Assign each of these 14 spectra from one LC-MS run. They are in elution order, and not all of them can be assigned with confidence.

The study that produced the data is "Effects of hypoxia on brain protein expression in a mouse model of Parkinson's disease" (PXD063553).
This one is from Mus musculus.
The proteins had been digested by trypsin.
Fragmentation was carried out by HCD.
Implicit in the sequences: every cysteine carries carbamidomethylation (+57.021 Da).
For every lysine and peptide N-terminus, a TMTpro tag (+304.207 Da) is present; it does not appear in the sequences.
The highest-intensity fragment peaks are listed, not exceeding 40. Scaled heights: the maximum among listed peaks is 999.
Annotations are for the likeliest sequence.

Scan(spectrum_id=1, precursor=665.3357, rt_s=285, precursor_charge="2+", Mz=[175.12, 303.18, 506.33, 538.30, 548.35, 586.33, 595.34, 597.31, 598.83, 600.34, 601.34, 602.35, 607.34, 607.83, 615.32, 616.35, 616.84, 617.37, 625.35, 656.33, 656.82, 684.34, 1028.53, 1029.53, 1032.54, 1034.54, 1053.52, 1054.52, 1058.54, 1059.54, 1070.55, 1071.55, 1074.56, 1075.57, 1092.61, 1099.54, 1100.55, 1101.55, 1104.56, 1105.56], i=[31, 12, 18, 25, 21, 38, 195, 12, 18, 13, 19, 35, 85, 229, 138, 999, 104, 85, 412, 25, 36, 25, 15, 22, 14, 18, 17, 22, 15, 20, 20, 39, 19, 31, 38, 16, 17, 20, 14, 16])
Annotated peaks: y1 = 175.12 | y2 = 303.18 | y5 = 615.32 | b2 = 548.35 | y5-H2O = 597.31 | y6-H3PO4 = 684.34 | b3-H3PO4 = 617.37 | precursor-H3PO4(2+) = 616.35 | precursor-H2O(2+) = 656.33 | precursor-NH3(2+) = 656.82
Candidate: SRS(ph)PSQQR
Posterior probability: 98%
Next best: none found
Precursor error: +3.4 ppm | Share of listed intensity explained: 47% | Bonds covered: 4 of 7 | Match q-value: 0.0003 | Organism: Mus musculus

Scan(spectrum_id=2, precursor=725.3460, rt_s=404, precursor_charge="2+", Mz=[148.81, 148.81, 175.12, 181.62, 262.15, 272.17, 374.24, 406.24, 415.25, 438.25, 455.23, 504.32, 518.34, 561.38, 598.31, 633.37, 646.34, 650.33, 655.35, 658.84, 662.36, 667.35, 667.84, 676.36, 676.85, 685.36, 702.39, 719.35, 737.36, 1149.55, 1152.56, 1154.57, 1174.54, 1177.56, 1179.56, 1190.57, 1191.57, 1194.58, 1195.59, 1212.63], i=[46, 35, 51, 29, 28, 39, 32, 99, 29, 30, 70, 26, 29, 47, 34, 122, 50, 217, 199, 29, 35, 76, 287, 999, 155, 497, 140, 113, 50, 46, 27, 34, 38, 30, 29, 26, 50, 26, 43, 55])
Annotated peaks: y1 = 175.12 | y2 = 262.15 | y5 = 650.33 | b2 = 518.34 | b3 = 633.37 | y6-H3PO4 = 719.35 | b4-H3PO4 = 702.39 | precursor-H3PO4(2+) = 676.36
Candidate: GRDS(ph)PYQSR
Posterior probability: 99%
Next best: none found
Precursor error: +2.8 ppm | Share of listed intensity explained: 43% | Bonds covered: 5 of 8 | Organism: Mus musculus

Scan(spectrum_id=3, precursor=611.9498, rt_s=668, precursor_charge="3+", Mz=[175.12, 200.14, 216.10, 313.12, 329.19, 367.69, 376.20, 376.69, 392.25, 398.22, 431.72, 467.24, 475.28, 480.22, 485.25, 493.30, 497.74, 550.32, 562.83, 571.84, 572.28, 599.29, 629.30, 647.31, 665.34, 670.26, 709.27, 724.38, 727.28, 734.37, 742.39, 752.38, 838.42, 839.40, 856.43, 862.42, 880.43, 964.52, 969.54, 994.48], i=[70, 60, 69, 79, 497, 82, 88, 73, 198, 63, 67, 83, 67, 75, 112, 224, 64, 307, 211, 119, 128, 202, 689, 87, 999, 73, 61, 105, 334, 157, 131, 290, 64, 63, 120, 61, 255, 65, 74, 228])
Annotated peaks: y1 = 175.12 | y3 = 329.19 | y6 = 670.26 | y7 = 727.28 | b1 = 392.25 | b2 = 493.30 | b3 = 550.32 | b4 = 665.34 | b5 = 752.38 | b6 = 880.43 | b7 = 994.48 | y4-H3PO4 = 398.22 | y5-H3PO4 = 485.25 | y6-H3PO4 = 572.28 | y7-H3PO4 = 629.30 | y7-H2O = 709.27 | y8-H3PO4 = 742.39 | y9-H3PO4 = 856.43 | b2-H2O = 475.28 | b5-H2O = 734.37 | b6-H2O = 862.42 | a5 = 724.38 | internal SQ = 216.10
Candidate: STGDSQNLGSSS(ph)PGR
Posterior probability: 95%
Next best: none found
Precursor error: +2.7 ppm | Share of listed intensity explained: 77% | Bonds covered: 11 of 14 | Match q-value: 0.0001 | Organism: Mus musculus

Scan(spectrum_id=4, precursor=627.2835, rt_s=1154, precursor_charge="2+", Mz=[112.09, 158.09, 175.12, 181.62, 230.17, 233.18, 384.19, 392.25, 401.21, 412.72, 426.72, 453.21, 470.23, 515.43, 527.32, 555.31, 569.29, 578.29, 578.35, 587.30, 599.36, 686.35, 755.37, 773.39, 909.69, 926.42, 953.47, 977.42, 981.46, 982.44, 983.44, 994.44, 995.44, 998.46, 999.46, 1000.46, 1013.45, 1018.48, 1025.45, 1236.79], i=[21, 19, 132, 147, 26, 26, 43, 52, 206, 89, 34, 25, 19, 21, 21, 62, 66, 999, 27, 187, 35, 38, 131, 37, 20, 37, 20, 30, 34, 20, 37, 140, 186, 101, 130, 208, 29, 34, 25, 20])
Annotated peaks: y1 = 175.12 | y3 = 401.21 | b1 = 392.25 | b2 = 555.31 | b3 = 686.35 | y1-NH3 = 158.09 | y3-NH3 = 384.19 | y4-H3PO4 = 470.23 | b4-H3PO4 = 755.37 | b6-H3PO4 = 981.46 | a2 = 527.32 | precursor-H3PO4(2+) = 578.29 | R-NH3 immonium = 112.09
Candidate: SYMS(ph)PER
Posterior probability: 99%
Next best: none found
Precursor error: +3.2 ppm | Share of listed intensity explained: 50% | Bonds covered: 5 of 6 | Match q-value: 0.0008

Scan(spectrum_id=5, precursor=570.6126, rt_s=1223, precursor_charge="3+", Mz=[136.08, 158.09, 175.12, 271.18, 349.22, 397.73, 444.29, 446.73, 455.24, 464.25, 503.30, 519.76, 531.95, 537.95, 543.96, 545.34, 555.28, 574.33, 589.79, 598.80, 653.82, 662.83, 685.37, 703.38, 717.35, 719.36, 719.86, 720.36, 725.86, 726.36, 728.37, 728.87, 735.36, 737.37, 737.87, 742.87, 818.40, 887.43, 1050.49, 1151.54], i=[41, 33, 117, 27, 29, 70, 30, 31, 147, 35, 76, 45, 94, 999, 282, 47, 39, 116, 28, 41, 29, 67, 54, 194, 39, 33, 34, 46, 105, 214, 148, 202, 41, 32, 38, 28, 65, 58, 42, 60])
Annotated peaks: y1 = 175.12 | y4 = 503.30 | y5 = 574.33 | y6 = 703.38 | y7 = 818.40 | y1-NH3 = 158.09 | y2-NH3 = 271.18 | y6-H2O = 685.37 | y8-H3PO4 = 887.43 | y9-H3PO4 = 1050.49 | y10-H3PO4 = 1151.54 | b2-NH3 = 545.34 | b4-H3PO4(2+) = 397.73 | b5-H3PO4(2+) = 455.24 | b6-H3PO4(2+) = 519.76 | b7-H3PO4(2+) = 555.28 | b8-H3PO4(2+) = 598.80 | b9-H3PO4(2+) = 662.83 | precursor-H3PO4(3+) = 537.95 | Y immonium = 136.08
Candidate: RTYS(ph)DEASQLR
Posterior probability: 99%
Next best: none found
Precursor error: +3.1 ppm | Share of listed intensity explained: 61% | Bonds covered: 5 of 10 | Organism: Mus musculus

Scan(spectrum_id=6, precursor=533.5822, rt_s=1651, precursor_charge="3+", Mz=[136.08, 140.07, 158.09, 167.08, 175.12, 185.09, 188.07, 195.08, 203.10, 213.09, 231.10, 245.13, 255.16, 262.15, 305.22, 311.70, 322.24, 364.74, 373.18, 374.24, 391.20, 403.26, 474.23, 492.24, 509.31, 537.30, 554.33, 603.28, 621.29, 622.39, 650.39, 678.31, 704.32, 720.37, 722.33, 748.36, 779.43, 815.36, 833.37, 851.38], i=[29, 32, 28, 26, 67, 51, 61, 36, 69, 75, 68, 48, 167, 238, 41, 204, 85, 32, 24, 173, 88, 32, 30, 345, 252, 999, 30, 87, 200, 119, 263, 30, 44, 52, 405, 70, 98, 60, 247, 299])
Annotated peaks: y1 = 175.12 | y2 = 262.15 | y3 = 391.20 | y4 = 492.24 | y5 = 621.29 | y6 = 722.33 | y7 = 851.38 | b3 = 748.36 | y1-NH3 = 158.09 | y2-NH3 = 245.13 | y3-H2O = 373.18 | y4-H2O = 474.23 | y5-H2O = 603.28 | y6-H2O = 704.32 | y7-H2O = 833.37 | b2-H3PO4 = 537.30 | b3-H3PO4 = 650.39 | b4-H3PO4 = 779.43 | a3 = 720.37 | internal ET-CO = 203.10 | internal ET-H2O = 213.09 | internal ET = 231.10 | Y immonium = 136.08 | intact tag = 305.22
Candidate: S(ph)YIETETESR
Posterior probability: 99%
Next best: none found
Precursor error: +3.1 ppm | Share of listed intensity explained: 74% | Bonds covered: 7 of 9 | Organism: Mus musculus

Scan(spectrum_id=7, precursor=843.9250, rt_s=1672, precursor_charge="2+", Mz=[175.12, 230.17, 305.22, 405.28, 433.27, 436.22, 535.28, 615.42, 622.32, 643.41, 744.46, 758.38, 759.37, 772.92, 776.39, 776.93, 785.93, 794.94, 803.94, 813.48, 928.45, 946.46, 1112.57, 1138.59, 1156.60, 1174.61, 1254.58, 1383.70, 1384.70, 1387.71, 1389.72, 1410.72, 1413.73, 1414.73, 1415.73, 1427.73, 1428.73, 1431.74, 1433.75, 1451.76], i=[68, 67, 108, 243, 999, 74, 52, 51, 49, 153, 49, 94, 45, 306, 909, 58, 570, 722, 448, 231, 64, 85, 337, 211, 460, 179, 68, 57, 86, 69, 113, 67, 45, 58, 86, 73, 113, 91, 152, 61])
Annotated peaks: y1 = 175.12 | y4 = 436.22 | y5 = 535.28 | y6 = 622.32 | y8 = 776.39 | y12 = 1254.58 | b1 = 433.27 | b3 = 643.41 | b4 = 744.46 | y8-H2O = 758.38 | y8-NH3 = 759.37 | y10-H3PO4 = 946.46 | y12-H3PO4 = 1156.60 | b5-H3PO4 = 813.48 | a1 = 405.28 | a3 = 615.42 | precursor-H3PO4(2+) = 794.94 | intact tag = 305.22
Candidate: QPLTS(ph)PGSVSSSR
Posterior probability: 99%
Next best: none found
Precursor error: +2.6 ppm | Share of listed intensity explained: 57% | Bonds covered: 8 of 12 | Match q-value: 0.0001 | Organism: Mus musculus

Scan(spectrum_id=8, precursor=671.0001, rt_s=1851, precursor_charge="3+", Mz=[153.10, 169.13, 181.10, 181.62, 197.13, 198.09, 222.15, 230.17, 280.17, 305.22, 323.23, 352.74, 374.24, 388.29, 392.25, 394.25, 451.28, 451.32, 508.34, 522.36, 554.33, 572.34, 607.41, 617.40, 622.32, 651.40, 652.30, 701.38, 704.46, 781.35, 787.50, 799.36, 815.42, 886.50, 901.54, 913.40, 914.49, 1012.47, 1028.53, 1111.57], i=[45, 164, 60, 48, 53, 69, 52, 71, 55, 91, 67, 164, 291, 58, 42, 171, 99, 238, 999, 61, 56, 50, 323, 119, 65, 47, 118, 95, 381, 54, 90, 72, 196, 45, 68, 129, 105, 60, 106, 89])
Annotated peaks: y1 = 451.32 | y2 = 508.34 | y3 = 607.41 | y4 = 704.46 | y4(2+) = 352.74 | b4 = 799.36 | b5 = 913.40 | b6 = 1012.47 | y5-H3PO4 = 787.50 | y5-H3PO4(2+) = 394.25 | y6-H3PO4 = 901.54 | y6-H3PO4(2+) = 451.28 | b3-H3PO4 = 572.34 | b3-H2O = 652.30 | b4-H3PO4 = 701.38 | b4-H2O = 781.35 | b5-H3PO4 = 815.42 | b6-H3PO4 = 914.49 | b7-H3PO4 = 1028.53 | internal PV-CO = 169.13 | internal PV = 197.13 | intact tag = 305.22
Candidate: S(ph)PTENVNT(ph)PVGK
Posterior probability: 95%
Next best: none found
Precursor error: +3.1 ppm | Share of listed intensity explained: 74% | Bonds covered: 7 of 11 | Organism: Mus musculus

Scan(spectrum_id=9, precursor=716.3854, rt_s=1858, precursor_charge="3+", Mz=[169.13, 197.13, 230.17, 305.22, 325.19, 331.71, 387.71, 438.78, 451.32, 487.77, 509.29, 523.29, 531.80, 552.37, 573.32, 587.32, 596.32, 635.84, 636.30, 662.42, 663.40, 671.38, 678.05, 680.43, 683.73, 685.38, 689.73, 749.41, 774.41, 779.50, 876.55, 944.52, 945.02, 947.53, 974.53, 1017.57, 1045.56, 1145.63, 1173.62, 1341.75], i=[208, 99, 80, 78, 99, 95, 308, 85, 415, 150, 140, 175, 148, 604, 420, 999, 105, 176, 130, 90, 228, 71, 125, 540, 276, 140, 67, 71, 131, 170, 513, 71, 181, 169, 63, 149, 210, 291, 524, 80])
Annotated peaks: y1 = 451.32 | y2 = 552.37 | y3 = 680.43 | y4 = 779.50 | y5 = 876.55 | y5(2+) = 438.78 | b8(2+) = 636.30 | y3-H2O = 662.42 | y3-NH3 = 663.40 | y3-H2O(2+) = 331.71 | b4-H3PO4 = 774.41 | b4-H3PO4(2+) = 387.71 | b6-H3PO4 = 974.53 | b6-H3PO4(2+) = 487.77 | b7-H3PO4 = 1045.56 | b7-H3PO4(2+) = 523.29 | b8-H3PO4 = 1173.62 | b8-H3PO4(2+) = 587.32 | b9-H3PO4(2+) = 635.84 | b10-H3PO4(2+) = 685.38 | b11-H3PO4(2+) = 749.41 | precursor-H3PO4(3+) = 683.73 | internal PV-CO = 169.13 | internal PV = 197.13 | internal QPV = 325.19 | intact tag = 305.22
Candidate: S(ph)REDLSAQPVQTK
Posterior probability: 98%
Next best: none found
Precursor error: +2.9 ppm | Share of listed intensity explained: 76% | Bonds covered: 5 of 12 | Organism: Mus musculus

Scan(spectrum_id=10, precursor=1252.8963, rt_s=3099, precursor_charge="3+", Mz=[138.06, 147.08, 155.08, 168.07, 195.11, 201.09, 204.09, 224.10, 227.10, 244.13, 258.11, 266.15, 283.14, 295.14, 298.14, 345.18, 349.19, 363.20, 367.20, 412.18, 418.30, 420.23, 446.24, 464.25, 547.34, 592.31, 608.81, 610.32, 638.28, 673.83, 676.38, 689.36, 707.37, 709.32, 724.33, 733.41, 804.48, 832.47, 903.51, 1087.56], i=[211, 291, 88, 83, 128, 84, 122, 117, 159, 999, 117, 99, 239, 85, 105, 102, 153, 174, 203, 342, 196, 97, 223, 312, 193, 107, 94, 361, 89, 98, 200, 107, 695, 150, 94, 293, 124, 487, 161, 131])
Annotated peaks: y1 = 147.08 | y2 = 244.13 | y3 = 345.18 | y6 = 610.32 | y7 = 707.37 | b1 = 418.30 | b2 = 547.34 | b3 = 676.38 | b4 = 733.41 | b5 = 832.47 | b6 = 903.51 | y2-NH3 = 227.10 | y6-H2O = 592.31 | y7-H2O = 689.36 | b8-H3PO4 = 1087.56 | a5 = 804.48 | internal PG = 155.08 | internal PP = 195.11 | internal EA = 201.09 | internal QE = 258.11 | internal APP = 266.15 | internal PGQ = 283.14 | internal AEP = 298.14 | internal APPP = 363.20 | internal PPAT = 367.20 | internal PGQE = 412.18 | internal PPPAT = 464.25 | internal PGQEPE = 638.28
Candidate: LEEGVAS(ph)DEEEAEGAEPGSAPGQEPEAPPPATPQ
Posterior probability: 80%
Next best: LEEGVASDEEEAEGAEPGS(ph)APGQEPEAPPPATPQ (10%)
Organism: Mus musculus

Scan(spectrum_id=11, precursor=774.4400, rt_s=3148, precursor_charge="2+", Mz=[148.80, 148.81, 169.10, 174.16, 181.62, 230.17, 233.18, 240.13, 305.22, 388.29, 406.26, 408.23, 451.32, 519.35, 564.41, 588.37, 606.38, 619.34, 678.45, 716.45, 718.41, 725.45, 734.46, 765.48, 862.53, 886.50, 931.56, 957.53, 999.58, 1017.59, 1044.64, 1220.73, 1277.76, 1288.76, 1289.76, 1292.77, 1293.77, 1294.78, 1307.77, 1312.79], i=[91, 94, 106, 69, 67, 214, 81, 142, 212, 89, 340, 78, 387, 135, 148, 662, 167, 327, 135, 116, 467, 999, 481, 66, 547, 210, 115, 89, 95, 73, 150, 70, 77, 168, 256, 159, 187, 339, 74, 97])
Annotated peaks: y1 = 451.32 | y2 = 564.41 | y3 = 678.45 | y4 = 765.48 | y5 = 862.53 | b1 = 406.26 | b2 = 519.35 | y6-H3PO4 = 931.56 | y7-H3PO4 = 1044.64 | b3-H3PO4 = 588.37 | b6-H3PO4 = 886.50 | b7-H3PO4 = 999.58 | precursor-H3PO4(2+) = 725.45 | intact tag = 305.22
Candidate: TLS(ph)PSNLK
Posterior probability: 99%
Next best: none found
Precursor error: +2.4 ppm | Share of listed intensity explained: 50% | Bonds covered: 7 of 7 | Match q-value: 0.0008 | Organism: Mus musculus

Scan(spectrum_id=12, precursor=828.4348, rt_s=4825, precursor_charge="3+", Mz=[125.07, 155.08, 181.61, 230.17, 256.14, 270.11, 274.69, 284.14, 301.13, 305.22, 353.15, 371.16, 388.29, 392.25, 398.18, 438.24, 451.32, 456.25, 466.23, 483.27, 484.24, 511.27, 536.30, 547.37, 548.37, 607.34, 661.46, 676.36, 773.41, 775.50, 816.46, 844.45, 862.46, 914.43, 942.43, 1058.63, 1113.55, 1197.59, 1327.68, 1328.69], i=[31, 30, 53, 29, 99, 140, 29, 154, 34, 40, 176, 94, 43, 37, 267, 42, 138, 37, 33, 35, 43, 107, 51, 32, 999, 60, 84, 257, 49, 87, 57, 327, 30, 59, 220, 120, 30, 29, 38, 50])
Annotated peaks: y1 = 451.32 | y2 = 548.37 | y2(2+) = 274.69 | y3 = 661.46 | y4 = 775.50 | y6 = 1058.63 | b1 = 392.25 | b3 = 536.30 | b4 = 607.34 | b7 = 942.43 | b5-H3PO4 = 676.36 | b6-H3PO4 = 773.41 | b7-H3PO4 = 844.45 | b10-H3PO4 = 1113.55 | b12-H3PO4 = 1327.68 | a7 = 914.43 | internal PG = 155.08 | internal PW-CO = 256.14 | internal PGD = 270.11 | internal PW = 284.14 | internal WN = 301.13 | internal PGDT = 371.16 | internal PWN = 398.18 | internal PGDTL = 484.24 | internal LPWN = 511.27 | intact tag = 305.22 | b12-H3PO4+i = 1328.69
Candidate: SGSAS(ph)PAPGDTLPWNLPK
Posterior probability: 99%
Next best: none found
Precursor error: +2.9 ppm | Share of listed intensity explained: 85% | Bonds covered: 9 of 17 | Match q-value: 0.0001

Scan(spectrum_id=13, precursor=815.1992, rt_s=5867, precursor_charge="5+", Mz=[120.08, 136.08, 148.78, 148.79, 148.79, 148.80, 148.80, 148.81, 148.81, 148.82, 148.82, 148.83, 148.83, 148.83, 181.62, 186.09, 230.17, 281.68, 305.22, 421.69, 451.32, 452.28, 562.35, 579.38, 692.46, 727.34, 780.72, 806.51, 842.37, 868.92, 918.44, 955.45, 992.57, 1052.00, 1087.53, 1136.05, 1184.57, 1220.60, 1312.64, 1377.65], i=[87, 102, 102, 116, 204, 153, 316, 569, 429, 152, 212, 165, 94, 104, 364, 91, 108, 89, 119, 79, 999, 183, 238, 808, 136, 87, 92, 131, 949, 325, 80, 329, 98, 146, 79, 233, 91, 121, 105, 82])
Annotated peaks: y1 = 451.32 | y2 = 579.38 | y3 = 692.46 | y4 = 806.51 | y6 = 992.57 | b1 = 452.28 | b3 = 727.34 | b4 = 842.37 | b5 = 955.45 | b11(2+) = 868.92 | y2-NH3 = 562.35 | y2-NH3(2+) = 281.68 | internal GQ = 186.09 | F immonium = 120.08 | Y immonium = 136.08 | intact tag = 305.22
Candidate: FCDDILDSYFRPGPGGVS(ph)PAGQEMVDANLQK
Posterior probability: 85%
Next best: FCDDILDS(ph)YFRPGPGGVSPAGQEMVDANLQK (5%)
Precursor error: +4.7 ppm | Share of listed intensity explained: 53% | Bonds covered: 10 of 30 | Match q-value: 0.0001 | Organism: Mus musculus

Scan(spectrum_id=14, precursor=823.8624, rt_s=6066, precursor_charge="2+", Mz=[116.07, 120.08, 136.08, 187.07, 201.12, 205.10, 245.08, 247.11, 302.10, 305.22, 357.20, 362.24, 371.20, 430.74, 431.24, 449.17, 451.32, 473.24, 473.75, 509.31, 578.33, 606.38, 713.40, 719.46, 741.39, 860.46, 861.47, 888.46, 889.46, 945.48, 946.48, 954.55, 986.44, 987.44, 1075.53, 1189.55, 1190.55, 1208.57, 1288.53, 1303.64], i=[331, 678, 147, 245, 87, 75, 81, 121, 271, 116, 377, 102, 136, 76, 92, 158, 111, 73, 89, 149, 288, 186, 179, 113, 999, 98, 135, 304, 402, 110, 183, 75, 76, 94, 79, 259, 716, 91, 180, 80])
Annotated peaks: y1 = 116.07 | y2 = 247.11 | b1 = 362.24 | b2 = 509.31 | b5 = 986.44 | b3-H3PO4 = 578.33 | b4-H3PO4 = 741.39 | b5-H3PO4 = 888.46 | b6-H3PO4 = 945.48 | b8-H3PO4 = 1189.55 | internal GE = 187.07 | internal FG = 205.10 | internal ED = 245.08 | internal GED = 302.10 | internal FGED = 449.17 | F immonium = 120.08 | Y immonium = 136.08 | intact tag = 305.22 | b5+i = 987.44
Candidate: GFS(ph)YFGEDLMP
Posterior probability: 99%
Next best: none found
Precursor error: +2.6 ppm | Share of listed intensity explained: 56% | Bonds covered: 5 of 10 | Organism: Mus musculus